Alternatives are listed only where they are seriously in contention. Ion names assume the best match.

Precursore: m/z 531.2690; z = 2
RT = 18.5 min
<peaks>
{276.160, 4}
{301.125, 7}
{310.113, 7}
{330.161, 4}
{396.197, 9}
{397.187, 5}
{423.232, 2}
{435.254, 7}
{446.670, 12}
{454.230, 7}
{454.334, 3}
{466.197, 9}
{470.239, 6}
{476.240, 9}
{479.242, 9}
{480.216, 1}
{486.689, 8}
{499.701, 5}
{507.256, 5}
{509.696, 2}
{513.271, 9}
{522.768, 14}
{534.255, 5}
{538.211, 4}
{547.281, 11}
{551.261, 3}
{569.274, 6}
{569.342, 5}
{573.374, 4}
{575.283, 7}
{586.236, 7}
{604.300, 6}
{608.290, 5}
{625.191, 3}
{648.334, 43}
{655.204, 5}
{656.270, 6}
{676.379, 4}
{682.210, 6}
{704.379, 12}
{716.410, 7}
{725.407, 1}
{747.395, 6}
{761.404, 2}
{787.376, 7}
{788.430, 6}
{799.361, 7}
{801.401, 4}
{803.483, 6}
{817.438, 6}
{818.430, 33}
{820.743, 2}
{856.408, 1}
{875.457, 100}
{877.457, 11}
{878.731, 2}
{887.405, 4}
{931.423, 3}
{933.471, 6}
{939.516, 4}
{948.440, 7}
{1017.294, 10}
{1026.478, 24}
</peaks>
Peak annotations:
- 276.160: y2 +TR
- 476.240: y4 +AE
- 547.281: y5 +A
- 648.334: y6 +T
- 761.404: y7 +L
- 818.430: y8 +G
- 875.457: y9 +G
- 301.125: b3 +WGG
- 887.405: b9
- 801.401: y8-NH3
- 396.197: b4-H2O
- 522.768: parent-NH3^2+
Top candidate: WGGLTAAETR (high)
Elemental formula: C46H72N14O15 | Calculated monoisotopic mass: 1060.5302 Da | Precursor error: -6.3 ppm | Intensity explained: 44% | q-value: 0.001 | Source protein: Amine oxidase (PDIGIT_LOCUS12473, A0A9W4XP99) | Species: Periconia digitata | Precursor neutral mass: 1060.523 Da | Specificity: one end was not made by the enzyme | Order not shown by the fragments: A7-E8

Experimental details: Species sampled: Periconia digitata. Recorded for this sample: strain: Y3 (CNCM I-4278); material: mycelium. Peptides were generated by digestion with trypsin. MS used: timsTOF Pro.